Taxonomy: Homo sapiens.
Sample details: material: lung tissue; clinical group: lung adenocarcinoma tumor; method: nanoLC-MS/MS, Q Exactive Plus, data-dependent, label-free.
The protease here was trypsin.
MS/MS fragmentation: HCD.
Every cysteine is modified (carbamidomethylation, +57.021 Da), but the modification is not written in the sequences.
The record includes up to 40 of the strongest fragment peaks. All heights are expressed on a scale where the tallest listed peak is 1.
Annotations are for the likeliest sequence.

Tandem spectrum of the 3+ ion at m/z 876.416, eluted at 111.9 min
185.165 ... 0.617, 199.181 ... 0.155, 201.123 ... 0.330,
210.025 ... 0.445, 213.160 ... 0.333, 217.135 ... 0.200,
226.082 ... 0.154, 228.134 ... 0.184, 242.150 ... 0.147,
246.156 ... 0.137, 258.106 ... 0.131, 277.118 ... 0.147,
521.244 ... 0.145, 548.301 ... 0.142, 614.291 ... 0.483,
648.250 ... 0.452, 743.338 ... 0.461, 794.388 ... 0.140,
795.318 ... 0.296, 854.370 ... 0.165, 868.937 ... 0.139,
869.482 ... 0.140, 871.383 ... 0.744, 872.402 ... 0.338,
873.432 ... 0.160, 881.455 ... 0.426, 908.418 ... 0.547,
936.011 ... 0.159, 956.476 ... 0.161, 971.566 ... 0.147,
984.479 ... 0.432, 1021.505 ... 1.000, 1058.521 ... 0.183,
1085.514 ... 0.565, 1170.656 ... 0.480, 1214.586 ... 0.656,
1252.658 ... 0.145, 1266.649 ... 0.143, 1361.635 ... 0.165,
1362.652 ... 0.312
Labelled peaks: y4 (614.291), y5 +E (743.338), y6 +Q (871.383), y7 +L (984.479), y8 +T (1085.514), y9 +E (1214.586), y10 +F (1361.635), b7 (794.388), b8 +N (908.418), b9 +L (1021.505), y6-NH3 (854.370), b2-NH3 (226.082), internal SI (201.123), internal IN (228.134), internal LQ (242.150), internal QE (258.106), internal FE (277.118)
Candidate: NQDVHSINLPFFETLQEYFER via the M+1 peak (0.90)
Bonds covered: 10 of 20
Species: Homo sapiens